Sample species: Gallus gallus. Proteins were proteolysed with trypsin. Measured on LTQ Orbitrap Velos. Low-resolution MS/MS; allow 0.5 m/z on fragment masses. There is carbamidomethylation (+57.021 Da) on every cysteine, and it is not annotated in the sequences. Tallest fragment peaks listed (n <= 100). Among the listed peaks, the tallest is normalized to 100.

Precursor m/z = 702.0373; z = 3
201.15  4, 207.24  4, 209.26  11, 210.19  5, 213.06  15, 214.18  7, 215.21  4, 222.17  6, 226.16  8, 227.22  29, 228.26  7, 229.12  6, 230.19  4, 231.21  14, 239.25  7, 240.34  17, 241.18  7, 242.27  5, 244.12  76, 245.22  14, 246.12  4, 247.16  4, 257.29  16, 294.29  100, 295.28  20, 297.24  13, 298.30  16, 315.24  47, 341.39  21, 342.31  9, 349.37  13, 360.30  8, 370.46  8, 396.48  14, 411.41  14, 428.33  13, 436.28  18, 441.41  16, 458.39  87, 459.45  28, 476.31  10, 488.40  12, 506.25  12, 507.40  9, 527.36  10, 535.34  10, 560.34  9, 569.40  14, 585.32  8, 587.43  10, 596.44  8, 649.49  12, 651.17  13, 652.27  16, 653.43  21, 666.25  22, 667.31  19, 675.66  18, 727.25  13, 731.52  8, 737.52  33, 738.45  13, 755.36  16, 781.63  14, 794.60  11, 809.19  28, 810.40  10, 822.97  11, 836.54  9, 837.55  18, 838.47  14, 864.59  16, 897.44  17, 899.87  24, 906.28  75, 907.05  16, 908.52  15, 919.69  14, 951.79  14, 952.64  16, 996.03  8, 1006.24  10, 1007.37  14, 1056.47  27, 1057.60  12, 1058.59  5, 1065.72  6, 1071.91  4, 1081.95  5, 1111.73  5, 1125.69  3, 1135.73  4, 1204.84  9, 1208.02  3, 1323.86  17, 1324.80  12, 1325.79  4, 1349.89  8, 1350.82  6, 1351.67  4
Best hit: ETEKPAVPETAGIKFPDFK, 99%
Mods: none | Elemental formula: C97H150N22O30 | Bond coverage: 10 of 18 | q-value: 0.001 | Protein match: DNA methyltransferase 1-associated protein 1 (DMAP1, A0A8V1AAZ2) | Observed mass: 2103.090 Da
Explained peaks:
231.21  b2
294.29  y2
360.30  b3
488.40  b4
506.25  y4
585.32  b5
653.43  y5
675.66  y12++
737.52  b7-H2O
738.45  b7-H2O isotope
755.36  b7
781.63  y6
809.19  y15++
906.28  b17++
951.79  y8
1135.73  b11-H2O
1323.86  b13
1324.80  b13 isotope
1349.89  y12
1350.82  y12 isotope